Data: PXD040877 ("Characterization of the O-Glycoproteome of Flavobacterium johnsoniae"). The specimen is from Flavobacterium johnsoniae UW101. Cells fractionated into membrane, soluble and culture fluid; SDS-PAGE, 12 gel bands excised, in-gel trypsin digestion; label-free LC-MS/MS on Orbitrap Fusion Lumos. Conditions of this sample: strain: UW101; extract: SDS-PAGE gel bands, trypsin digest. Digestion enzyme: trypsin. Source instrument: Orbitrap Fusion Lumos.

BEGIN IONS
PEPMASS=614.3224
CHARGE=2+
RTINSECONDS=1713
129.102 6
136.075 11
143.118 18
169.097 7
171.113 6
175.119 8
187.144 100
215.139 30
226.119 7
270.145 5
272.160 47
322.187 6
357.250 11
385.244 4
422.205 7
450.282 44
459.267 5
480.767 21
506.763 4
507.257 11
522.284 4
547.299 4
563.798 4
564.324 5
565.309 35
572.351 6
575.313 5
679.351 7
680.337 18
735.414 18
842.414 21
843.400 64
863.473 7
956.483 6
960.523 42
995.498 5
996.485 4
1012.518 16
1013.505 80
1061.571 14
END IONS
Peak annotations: 175.12 = y1; 322.19 = y2; 450.28 = y3; 565.31 = y4; 680.34 = y5; 843.40 = y6; 422.21 = y6²⁺; 956.48 = y7; 1013.51 = y8; 507.26 = y8²⁺; 563.80 = y9²⁺; 215.14 = b2; 272.16 = b3; 385.24 = b4; 547.30 = y4-H2O; 995.50 = y8-H2O; 996.49 = y8-NH3; 187.14 = a2; 357.25 = a4; 143.12 = internal-LG-CO; 171.11 = internal-LG; 136.08 = imm Y
Putative IDs:
- TLGIYDN(+0.98)KFR | firm, 99%
PTMs: deamidation on N7 | Chemical formula: C56H86N14O17 | Calculated mass: 1226.6295 Da | Mass error: +0.6 ppm | Share of listed intensity explained: 72% | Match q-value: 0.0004 | From protein: PKD domain containing protein (Fjoh_0604, A5FMD4) | Organism: Flavobacterium johnsoniae | Precursor neutral mass: 1226.630 Da | Order not fixed by the main ion series: none